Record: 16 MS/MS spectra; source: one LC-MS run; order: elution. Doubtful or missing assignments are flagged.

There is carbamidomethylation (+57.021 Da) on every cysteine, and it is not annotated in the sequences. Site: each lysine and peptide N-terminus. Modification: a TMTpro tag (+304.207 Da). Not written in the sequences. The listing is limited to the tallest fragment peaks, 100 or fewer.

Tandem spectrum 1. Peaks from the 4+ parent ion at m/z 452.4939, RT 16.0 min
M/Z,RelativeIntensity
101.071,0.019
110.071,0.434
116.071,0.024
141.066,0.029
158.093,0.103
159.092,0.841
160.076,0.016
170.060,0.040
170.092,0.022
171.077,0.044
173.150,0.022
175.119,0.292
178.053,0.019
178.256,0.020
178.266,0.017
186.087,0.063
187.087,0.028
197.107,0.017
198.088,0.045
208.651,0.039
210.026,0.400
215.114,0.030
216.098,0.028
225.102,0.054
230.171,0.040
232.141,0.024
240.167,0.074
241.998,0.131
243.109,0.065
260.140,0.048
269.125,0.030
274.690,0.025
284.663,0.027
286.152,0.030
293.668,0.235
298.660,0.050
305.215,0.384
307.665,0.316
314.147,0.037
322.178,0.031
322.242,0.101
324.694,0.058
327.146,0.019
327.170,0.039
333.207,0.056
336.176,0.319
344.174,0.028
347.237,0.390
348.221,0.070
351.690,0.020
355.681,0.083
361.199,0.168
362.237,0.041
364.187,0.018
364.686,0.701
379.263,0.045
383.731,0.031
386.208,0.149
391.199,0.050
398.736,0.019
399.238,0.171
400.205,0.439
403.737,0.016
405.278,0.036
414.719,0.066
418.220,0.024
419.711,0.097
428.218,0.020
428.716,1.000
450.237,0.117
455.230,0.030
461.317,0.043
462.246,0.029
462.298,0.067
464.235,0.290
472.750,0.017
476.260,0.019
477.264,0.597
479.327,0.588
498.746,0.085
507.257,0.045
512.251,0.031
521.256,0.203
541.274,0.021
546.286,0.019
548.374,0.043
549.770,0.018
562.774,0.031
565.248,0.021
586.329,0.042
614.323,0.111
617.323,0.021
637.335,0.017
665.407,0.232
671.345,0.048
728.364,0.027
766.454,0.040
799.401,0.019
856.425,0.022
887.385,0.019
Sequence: no confident match

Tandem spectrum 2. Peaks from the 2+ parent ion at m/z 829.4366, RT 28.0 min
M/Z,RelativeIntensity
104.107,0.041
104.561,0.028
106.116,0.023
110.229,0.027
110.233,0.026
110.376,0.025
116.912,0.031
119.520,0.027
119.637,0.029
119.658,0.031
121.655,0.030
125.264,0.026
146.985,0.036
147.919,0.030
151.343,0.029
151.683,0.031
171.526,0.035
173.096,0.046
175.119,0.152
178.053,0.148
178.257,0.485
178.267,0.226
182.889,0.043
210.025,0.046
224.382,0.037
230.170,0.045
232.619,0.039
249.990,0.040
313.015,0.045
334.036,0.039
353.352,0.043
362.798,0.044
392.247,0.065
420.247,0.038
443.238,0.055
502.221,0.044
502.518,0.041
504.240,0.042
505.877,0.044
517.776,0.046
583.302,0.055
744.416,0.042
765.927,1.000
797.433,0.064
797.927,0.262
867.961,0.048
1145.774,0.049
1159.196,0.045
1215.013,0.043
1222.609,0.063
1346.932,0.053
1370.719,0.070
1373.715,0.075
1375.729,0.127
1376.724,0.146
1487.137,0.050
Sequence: no confident match

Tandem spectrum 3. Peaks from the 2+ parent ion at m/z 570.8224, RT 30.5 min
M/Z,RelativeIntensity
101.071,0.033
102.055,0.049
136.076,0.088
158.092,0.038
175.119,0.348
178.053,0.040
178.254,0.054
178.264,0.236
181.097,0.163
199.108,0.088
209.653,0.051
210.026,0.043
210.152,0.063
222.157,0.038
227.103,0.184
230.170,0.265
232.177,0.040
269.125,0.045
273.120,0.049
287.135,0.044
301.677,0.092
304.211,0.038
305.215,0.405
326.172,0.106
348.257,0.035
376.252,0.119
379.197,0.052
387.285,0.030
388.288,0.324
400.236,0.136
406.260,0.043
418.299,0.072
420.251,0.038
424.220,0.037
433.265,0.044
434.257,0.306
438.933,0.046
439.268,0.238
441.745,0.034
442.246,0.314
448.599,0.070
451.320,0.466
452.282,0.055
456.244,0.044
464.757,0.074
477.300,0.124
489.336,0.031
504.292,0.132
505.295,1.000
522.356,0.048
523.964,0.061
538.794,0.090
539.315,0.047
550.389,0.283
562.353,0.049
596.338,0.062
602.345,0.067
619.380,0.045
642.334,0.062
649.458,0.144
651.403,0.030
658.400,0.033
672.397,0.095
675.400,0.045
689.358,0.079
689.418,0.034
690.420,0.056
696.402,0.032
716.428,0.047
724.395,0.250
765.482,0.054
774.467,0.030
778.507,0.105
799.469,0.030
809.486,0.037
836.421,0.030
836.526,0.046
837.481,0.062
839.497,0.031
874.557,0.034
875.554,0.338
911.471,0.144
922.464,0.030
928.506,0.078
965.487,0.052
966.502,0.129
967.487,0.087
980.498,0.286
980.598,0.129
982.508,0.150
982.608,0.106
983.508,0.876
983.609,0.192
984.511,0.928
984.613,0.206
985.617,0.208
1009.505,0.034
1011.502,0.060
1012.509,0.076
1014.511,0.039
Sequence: FSGQIER
Assignment confidence: likely
What each peak is: 101.07 is imm Q | 102.06 is imm E | 158.09 is y1-NH3 | 175.12 is y1 | 287.14 is y2-NH3 | 305.22 is intact tag | 452.28 is b1 | 539.32 is b2 | 596.34 is b3 | 689.36 is y6 | 696.40 is a4 | 724.40 is b4 | 809.49 is a5 | 837.48 is b5

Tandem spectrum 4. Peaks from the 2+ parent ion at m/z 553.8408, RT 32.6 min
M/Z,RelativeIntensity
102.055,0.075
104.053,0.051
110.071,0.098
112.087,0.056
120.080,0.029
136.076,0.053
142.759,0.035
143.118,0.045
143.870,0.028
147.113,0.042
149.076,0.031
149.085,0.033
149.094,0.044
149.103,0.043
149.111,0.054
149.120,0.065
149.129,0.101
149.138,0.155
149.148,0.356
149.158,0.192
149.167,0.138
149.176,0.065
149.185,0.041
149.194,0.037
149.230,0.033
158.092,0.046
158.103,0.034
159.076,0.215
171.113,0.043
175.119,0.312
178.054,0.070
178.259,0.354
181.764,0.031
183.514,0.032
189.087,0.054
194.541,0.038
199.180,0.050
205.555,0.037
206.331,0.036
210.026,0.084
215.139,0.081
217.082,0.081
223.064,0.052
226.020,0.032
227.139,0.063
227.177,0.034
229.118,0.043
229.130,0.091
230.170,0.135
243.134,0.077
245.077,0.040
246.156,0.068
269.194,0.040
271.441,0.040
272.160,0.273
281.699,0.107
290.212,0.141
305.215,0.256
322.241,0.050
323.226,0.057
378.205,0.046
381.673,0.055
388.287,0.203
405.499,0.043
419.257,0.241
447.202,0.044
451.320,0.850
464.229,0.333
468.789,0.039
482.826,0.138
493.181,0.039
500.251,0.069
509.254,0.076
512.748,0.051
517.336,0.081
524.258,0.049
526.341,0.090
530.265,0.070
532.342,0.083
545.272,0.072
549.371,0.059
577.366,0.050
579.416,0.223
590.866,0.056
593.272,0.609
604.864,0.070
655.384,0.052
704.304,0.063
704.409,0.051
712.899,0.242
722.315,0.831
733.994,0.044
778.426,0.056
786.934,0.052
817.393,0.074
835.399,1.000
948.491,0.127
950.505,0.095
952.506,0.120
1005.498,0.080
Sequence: none found

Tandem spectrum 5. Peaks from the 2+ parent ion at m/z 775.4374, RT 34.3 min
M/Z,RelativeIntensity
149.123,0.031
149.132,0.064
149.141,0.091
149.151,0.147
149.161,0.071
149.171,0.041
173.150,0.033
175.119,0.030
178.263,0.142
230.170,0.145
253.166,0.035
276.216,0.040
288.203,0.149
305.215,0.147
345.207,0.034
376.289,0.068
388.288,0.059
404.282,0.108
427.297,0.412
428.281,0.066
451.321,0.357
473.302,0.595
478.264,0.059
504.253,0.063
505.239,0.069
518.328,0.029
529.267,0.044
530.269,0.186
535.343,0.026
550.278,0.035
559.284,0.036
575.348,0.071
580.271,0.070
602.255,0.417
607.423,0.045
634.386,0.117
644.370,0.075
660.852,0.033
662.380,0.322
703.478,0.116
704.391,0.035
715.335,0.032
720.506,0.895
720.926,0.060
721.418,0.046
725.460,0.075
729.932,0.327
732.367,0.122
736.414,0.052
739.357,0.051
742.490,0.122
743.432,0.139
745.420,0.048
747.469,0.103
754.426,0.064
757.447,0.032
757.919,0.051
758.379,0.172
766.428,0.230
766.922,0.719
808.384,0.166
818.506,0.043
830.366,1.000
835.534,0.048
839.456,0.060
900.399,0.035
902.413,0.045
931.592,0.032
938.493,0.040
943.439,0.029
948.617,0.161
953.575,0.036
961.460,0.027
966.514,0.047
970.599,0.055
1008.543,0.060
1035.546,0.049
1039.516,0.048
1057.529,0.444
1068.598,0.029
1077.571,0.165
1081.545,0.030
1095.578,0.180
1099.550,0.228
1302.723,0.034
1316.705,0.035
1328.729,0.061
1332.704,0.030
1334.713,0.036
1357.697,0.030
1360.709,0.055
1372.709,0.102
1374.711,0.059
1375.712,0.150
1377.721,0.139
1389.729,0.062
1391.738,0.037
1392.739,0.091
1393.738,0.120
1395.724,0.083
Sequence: unassigned

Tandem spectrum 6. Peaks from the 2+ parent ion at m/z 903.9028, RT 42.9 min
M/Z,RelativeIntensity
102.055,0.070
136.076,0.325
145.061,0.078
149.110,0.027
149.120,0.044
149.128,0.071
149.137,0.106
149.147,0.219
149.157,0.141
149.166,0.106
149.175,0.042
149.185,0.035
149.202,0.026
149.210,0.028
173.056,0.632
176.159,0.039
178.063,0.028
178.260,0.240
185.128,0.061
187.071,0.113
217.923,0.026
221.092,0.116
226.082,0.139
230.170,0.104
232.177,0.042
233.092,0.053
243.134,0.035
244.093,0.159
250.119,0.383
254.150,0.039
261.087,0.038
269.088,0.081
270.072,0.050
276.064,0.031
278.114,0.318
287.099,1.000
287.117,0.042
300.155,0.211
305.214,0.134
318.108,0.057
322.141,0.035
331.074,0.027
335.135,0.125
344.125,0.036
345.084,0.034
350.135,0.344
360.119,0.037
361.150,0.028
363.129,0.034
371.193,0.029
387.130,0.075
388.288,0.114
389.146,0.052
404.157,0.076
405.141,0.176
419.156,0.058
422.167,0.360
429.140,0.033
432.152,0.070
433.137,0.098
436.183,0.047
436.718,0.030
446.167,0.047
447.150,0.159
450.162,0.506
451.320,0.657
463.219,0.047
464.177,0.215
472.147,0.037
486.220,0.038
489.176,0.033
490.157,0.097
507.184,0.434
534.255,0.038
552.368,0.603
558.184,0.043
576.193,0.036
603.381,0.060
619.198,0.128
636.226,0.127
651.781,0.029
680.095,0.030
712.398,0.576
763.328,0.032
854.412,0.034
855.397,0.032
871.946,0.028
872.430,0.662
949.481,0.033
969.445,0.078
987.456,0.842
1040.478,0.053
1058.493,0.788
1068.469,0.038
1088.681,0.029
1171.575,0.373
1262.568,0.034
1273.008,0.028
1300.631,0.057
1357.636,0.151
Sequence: no confident match

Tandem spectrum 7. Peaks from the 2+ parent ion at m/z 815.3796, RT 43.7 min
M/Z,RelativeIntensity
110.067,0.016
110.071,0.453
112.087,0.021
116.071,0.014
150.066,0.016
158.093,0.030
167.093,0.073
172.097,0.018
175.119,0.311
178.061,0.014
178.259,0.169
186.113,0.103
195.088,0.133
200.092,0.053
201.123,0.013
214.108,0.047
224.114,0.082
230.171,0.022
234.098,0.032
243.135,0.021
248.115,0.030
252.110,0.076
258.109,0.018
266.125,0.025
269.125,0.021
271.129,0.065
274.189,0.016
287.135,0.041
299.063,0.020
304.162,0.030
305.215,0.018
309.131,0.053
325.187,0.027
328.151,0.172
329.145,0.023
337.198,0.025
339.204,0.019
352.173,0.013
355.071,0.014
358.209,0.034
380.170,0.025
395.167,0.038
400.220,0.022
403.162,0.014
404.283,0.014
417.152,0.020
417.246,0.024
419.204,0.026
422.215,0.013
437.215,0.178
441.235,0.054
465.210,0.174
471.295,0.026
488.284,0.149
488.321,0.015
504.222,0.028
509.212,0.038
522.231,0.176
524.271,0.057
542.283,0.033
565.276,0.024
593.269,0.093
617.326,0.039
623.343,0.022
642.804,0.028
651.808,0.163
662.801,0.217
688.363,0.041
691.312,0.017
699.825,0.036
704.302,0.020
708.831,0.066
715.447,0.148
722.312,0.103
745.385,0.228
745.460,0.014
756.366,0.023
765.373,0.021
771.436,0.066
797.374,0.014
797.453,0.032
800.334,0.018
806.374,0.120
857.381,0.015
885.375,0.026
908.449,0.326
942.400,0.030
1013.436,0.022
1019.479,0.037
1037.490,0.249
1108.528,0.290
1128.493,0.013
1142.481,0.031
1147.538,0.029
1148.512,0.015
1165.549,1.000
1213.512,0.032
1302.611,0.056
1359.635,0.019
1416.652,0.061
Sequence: no reliable match

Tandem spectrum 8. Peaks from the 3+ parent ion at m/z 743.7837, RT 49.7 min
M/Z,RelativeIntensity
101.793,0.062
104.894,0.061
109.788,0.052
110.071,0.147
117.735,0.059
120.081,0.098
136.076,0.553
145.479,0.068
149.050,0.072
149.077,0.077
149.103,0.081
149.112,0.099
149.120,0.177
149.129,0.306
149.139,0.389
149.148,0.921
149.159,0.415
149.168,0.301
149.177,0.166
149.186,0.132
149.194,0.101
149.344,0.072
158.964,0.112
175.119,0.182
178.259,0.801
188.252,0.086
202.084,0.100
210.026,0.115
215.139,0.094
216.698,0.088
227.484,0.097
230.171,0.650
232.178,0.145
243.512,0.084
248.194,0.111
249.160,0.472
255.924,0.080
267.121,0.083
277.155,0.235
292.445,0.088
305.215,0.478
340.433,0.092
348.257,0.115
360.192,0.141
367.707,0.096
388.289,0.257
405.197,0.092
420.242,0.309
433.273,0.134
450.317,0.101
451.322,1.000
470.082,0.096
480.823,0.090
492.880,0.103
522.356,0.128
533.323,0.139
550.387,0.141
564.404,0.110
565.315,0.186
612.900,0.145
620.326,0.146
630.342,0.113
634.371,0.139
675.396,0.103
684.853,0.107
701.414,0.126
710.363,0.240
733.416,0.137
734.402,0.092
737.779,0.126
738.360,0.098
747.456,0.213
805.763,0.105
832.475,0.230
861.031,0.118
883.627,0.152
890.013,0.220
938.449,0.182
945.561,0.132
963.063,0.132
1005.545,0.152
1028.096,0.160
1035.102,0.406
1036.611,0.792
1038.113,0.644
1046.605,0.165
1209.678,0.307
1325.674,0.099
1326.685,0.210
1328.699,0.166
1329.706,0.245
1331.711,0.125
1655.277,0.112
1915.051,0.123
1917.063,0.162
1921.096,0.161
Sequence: DLTLEENQVKK
Assignment confidence: likely
What each peak is: 305.22 is intact tag | 420.24 is b1 | 451.32 is y1 | 533.32 is b2 | 612.90 is y5^2 | 634.37 is b3 | 737.78 is p-H2O^3 | 747.46 is b4 | 883.63 is y2 | 890.01 is b10^2 | 1005.55 is b6 | 1328.70 is b9-H2O | 1329.71 is b9-H2O isotope

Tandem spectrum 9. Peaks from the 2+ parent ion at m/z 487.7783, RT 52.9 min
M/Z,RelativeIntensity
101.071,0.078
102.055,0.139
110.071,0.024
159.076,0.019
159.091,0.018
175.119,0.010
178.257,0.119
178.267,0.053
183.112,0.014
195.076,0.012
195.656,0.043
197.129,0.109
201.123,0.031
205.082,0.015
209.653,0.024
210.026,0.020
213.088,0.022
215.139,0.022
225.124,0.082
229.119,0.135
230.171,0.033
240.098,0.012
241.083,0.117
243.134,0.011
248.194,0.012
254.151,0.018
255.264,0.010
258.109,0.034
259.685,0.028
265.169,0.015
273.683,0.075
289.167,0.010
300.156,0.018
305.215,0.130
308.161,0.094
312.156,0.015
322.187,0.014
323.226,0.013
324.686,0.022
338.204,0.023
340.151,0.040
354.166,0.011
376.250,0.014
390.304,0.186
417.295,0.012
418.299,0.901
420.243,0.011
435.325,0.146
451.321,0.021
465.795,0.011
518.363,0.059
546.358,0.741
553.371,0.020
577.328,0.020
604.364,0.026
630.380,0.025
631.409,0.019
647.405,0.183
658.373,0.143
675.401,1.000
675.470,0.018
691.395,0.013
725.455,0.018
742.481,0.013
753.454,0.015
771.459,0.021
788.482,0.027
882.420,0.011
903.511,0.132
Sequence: unassigned

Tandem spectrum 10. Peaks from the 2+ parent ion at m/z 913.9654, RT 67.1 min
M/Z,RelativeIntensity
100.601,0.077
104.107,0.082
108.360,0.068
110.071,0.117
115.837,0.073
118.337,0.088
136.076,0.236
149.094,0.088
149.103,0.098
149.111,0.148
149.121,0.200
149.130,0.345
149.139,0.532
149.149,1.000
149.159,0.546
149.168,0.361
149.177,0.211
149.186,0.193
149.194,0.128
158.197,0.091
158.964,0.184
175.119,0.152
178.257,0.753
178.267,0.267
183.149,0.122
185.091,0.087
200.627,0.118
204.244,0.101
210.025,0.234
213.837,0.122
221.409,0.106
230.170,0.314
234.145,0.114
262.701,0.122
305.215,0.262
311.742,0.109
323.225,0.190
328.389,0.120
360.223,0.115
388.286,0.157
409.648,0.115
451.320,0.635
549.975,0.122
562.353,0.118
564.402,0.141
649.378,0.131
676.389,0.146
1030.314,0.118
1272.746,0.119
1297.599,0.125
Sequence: no peptide assigned

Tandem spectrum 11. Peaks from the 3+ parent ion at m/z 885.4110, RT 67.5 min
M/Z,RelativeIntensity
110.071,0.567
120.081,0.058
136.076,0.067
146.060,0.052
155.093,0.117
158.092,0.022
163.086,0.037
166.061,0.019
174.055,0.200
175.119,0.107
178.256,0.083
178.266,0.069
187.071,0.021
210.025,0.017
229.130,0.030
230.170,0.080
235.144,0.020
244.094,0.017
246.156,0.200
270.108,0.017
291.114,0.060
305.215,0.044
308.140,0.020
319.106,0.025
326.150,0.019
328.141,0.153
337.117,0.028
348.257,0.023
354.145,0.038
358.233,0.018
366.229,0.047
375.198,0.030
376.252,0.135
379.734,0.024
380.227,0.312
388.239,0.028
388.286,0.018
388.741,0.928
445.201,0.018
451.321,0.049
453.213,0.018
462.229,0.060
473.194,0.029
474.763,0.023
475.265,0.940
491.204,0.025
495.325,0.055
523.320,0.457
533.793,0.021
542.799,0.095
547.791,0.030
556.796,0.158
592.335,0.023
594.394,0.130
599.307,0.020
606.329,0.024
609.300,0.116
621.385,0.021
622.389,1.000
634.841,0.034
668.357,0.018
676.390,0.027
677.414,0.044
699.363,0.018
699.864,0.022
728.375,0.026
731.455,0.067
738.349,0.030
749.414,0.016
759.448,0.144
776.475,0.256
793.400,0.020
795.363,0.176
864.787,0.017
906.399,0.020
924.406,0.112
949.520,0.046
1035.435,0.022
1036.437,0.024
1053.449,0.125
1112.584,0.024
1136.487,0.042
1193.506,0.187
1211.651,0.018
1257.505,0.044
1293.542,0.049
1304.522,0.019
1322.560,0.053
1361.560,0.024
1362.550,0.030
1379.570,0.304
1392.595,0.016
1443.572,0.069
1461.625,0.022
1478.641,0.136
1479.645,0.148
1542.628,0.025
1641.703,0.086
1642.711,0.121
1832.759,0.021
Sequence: none found

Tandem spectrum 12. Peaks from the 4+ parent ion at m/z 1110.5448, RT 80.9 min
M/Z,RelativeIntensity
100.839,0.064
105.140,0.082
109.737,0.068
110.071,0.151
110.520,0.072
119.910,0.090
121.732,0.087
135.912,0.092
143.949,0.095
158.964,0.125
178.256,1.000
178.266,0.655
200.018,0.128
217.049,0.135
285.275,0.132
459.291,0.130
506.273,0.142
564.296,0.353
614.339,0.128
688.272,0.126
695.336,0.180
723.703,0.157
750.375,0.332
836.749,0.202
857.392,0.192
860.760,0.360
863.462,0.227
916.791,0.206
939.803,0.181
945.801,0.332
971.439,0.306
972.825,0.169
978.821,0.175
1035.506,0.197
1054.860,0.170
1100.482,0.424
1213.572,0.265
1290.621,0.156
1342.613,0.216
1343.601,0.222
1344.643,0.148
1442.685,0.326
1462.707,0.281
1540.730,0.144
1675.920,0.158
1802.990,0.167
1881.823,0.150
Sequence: no reliable match

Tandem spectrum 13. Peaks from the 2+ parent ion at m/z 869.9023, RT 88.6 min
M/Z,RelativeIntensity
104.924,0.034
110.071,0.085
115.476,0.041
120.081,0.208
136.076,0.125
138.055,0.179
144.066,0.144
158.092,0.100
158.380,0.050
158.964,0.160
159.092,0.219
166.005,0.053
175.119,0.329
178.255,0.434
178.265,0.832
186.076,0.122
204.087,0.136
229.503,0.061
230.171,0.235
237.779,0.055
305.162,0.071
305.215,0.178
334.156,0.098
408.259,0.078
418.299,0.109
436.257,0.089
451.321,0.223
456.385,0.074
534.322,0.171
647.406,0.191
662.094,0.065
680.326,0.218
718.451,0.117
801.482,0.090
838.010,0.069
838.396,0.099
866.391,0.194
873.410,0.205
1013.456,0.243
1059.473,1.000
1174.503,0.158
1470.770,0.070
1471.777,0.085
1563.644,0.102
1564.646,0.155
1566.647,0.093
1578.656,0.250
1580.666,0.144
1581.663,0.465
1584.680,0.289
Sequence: MEDGEFWMSFR
Assignment confidence: probable
What each peak is: 120.08 is imm F | 158.09 is y1-NH3 | 159.09 is imm W | 175.12 is y1 | 305.16 is y2-NH3 | 305.22 is intact tag | 408.26 is a1 | 436.26 is b1 | 680.33 is b3 | 838.40 is a5 | 866.39 is b5 | 873.41 is y6 | 1013.46 is b6 | 1059.47 is y8 | 1174.50 is y9

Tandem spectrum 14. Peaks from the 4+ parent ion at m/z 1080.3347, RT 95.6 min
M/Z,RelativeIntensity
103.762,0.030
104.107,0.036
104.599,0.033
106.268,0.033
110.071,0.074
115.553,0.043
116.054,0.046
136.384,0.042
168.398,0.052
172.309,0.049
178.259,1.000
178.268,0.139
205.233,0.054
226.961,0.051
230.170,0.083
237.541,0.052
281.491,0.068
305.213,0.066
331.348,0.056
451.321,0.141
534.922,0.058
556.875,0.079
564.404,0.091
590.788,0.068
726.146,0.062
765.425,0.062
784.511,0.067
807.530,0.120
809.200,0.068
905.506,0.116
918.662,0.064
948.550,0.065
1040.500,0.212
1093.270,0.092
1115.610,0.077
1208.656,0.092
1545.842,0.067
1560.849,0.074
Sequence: not identified

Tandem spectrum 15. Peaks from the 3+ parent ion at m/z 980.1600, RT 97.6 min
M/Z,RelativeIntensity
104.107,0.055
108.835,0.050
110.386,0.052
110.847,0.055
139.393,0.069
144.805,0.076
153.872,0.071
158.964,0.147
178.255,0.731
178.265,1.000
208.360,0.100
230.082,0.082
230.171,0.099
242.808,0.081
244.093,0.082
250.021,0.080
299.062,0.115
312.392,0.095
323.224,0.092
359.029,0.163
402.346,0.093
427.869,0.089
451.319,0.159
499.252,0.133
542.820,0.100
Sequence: unknown

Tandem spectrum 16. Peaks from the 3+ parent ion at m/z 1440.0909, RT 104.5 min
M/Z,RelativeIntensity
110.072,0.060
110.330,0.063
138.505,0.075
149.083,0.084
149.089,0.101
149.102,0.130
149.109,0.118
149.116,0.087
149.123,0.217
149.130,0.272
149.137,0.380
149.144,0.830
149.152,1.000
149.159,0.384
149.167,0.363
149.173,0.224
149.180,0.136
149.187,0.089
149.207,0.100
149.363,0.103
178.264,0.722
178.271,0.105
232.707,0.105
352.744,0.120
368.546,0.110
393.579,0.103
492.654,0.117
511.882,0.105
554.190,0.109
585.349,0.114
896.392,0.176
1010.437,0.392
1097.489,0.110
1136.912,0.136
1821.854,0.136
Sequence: no peptide assigned

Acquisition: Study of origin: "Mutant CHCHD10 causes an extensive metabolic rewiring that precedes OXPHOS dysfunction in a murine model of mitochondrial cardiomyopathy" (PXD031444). The sample was prepared from Mus musculus. Conditions of this sample: material: heart. The protease used was trypsin. Fragmentation was carried out by HCD, with Orbitrap Fusion Lumos as the instrument.